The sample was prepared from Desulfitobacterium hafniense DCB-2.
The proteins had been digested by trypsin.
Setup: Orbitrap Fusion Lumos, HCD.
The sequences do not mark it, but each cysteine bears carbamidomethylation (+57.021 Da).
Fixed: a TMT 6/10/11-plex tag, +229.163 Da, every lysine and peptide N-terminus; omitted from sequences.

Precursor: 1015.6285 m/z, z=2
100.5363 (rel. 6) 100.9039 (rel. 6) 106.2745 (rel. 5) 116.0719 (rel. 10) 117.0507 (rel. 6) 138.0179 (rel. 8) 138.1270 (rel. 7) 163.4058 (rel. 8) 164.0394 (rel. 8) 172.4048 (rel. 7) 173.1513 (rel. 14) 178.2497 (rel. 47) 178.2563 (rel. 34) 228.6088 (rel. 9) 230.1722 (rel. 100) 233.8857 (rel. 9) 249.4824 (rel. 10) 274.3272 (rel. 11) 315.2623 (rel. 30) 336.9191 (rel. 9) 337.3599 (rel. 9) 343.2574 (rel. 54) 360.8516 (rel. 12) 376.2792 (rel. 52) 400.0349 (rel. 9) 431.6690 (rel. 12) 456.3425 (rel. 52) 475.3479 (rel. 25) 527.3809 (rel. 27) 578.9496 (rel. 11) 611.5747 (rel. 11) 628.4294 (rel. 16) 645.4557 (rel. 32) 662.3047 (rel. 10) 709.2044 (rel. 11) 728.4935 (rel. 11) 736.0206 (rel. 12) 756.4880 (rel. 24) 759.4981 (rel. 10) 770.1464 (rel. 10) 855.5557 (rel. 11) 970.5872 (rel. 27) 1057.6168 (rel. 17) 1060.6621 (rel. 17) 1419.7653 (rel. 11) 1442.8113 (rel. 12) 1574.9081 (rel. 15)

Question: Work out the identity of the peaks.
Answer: y1 +K 376.2792, y2 +V 475.3479, y4 +GI 645.4557, y5 +N 759.4981, y8 +SLT 1060.6621, y13 1574.9081, b1 +I 343.2574, b2 +I 456.3425, b3 +A 527.3809, b4 +T 628.4294, b5 +Q 756.4880, b6 +V 855.5557, b7 +D 970.5872, b8 +S 1057.6168, b12 1442.8113, a1 315.2623, a5 728.4935, cleaved tag 230.1722

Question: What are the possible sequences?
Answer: IIATQVDSLTNGIVK
Confidence: 99%

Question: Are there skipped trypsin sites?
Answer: Zero.

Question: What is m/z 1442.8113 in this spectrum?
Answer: That's b12 at m/z 1442.8113, in other words the first 12 residues (IIATQVDSLTNG), charge 1+.

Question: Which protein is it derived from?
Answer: Abortive phage infection protein C-terminal domain-containing protein (Dhaf_2826, B8FXD1), residues 350 to 364.

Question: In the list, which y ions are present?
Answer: y1, y2, y4, y5, y8 and y13.